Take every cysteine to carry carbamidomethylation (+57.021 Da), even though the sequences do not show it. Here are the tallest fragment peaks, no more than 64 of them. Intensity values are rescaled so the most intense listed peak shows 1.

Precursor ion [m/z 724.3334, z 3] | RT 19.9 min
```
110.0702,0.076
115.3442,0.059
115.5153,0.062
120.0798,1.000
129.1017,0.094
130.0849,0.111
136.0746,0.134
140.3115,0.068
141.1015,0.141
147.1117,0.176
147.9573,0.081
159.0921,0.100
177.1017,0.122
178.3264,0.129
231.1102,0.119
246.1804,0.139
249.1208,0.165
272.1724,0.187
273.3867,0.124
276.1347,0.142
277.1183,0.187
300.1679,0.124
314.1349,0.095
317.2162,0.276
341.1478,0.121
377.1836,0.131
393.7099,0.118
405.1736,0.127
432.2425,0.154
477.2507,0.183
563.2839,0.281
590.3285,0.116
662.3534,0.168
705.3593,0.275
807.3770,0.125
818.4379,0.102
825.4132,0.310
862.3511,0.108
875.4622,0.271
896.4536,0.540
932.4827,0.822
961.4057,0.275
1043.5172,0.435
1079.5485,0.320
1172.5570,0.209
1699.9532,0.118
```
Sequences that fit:
1) LWVDACSEMFGGLDICAVK, probability 0.99
Modifications: only the fixed ones
Calculated monoisotopic mass: 2169.9897 Da
Precursor error: -5.2 ppm
Cleavages seen: 12 of 18
Stretches of unproven order: L1-W2, V3-E8
Fragment assignments:
- 147.1117: y1 +K
- 246.1804: y2 +V
- 317.2162: y3 +A
- 477.2507: y4 +C
- 590.3285: y5 +I
- 705.3593: y6 +D
- 818.4379: y7 +L
- 875.4622: y8 +G
- 932.4827: y9 +G
- 1079.5485: y10 +F
- 300.1679: b2 +LW
- 961.4057: b8
- 129.1017: y1-18
- 130.0849: y1-17
- 272.1724: a2
- 120.0798: imm. F
- 159.0921: imm. W

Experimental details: For digestion, trypsin was used. Instrument: Orbitrap Fusion Lumos.